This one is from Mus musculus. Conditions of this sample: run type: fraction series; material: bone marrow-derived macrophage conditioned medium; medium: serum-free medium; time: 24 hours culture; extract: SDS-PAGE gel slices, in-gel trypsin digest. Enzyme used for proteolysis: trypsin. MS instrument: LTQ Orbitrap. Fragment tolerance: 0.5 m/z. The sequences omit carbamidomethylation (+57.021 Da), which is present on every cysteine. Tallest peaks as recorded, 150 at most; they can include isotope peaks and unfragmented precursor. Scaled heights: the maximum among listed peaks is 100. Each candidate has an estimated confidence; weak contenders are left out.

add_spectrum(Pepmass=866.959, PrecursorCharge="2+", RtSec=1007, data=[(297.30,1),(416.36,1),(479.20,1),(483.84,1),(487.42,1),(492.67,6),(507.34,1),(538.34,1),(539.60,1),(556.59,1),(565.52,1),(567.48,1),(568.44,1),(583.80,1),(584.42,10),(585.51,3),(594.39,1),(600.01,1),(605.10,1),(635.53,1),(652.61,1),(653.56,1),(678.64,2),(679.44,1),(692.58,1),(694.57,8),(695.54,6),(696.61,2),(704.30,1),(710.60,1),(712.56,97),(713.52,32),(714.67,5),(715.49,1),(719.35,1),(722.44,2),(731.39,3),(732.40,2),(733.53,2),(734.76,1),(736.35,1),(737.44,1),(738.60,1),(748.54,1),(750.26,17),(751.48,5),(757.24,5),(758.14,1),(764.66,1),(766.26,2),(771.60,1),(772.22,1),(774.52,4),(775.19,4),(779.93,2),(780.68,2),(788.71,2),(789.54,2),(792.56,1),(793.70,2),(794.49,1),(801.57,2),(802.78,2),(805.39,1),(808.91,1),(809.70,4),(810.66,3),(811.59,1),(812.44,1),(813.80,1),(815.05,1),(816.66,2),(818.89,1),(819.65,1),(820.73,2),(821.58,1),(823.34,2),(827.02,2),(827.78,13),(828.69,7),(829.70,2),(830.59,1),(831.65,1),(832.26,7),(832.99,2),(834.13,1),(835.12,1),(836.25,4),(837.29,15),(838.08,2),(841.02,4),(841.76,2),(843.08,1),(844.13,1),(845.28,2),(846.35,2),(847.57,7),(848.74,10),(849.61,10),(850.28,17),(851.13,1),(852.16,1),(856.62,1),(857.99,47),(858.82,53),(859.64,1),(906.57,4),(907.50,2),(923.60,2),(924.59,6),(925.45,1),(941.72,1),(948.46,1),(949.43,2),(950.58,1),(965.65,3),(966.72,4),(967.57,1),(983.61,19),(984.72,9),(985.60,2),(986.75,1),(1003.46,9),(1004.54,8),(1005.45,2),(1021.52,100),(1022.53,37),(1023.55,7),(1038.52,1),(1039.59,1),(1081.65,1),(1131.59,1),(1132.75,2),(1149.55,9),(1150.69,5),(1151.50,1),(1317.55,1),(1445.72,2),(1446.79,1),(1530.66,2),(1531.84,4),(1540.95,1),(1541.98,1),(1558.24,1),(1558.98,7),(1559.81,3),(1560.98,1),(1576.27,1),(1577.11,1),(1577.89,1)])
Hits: {"GKSAYQDRDKPAQIR": 0.99}
Chemical formula: C73H121N25O24
Backbone bonds with an ion: 6 of 14
Observed mass: 1731.903 Da
Marked peaks: 584.42 (y5), 712.56 (y6), 827.78 (y7), 983.61 (y8), 774.52 (y13^2), 750.26 (b7), 906.57 (b8), 1021.52 (b9), 1149.55 (b10), 1558.98 (b14), 694.57 (y6-H2O), 965.65 (y8-H2O), 966.72 (y8-NH3), 733.53 (b7-NH3), 1003.46 (b9-H2O), 857.99 (precursor-H2O^2), 858.82 (precursor-NH3^2), 585.51 (y5 iso1), 713.52 (y6 iso1), 828.69 (y7 iso1), 907.50 (b8 iso1), 967.57 (y8-NH3 iso1), 984.72 (y8 iso1), 1022.53 (b9 iso1), 1150.69 (b10 iso1), 1559.81 (b14 iso1)